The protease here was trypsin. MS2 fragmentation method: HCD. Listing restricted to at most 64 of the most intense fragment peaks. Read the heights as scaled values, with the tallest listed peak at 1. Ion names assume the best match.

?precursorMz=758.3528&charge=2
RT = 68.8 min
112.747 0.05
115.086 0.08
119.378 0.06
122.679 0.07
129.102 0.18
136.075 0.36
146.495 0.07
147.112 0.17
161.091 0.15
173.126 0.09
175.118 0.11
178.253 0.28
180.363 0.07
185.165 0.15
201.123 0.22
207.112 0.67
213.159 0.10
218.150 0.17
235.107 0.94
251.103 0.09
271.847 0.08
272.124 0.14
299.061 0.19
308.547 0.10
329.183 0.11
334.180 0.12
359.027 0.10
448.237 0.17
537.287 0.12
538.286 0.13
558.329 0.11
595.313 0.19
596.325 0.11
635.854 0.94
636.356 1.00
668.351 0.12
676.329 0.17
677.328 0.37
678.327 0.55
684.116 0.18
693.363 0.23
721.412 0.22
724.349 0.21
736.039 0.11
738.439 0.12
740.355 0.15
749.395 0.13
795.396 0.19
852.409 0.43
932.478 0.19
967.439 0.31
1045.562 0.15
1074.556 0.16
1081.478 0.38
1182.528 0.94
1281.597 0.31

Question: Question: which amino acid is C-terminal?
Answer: Lysine [K].

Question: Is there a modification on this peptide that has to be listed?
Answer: No reportable modification.

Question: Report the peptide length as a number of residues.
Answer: Length: 14 residues.

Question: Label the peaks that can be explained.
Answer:
- y(1), 147.112
- y(2), 218.150
- y(4), 448.237
- y(5), 595.313
- y(6), 724.349
- y(7), 795.396
- y(8), 852.409
- y(9), 967.439
- y(10), 1081.478
- y(11), 1182.528
- y(12), 1281.597
- b(2), 235.107
- b(3), 334.180
- y(1)-18, 129.102
- y(2)-17, 201.123
- y(3)-18, 329.183
- a(2), 207.112
- Imm-Y, 136.075

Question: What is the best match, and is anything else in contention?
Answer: AYVTNDGAEFTEAK - confident, 99%

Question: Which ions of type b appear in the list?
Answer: b2 and b3.

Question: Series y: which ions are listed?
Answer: y1, y2, y4, y5, y6, y7, y8, y9, y10, y11 and y12.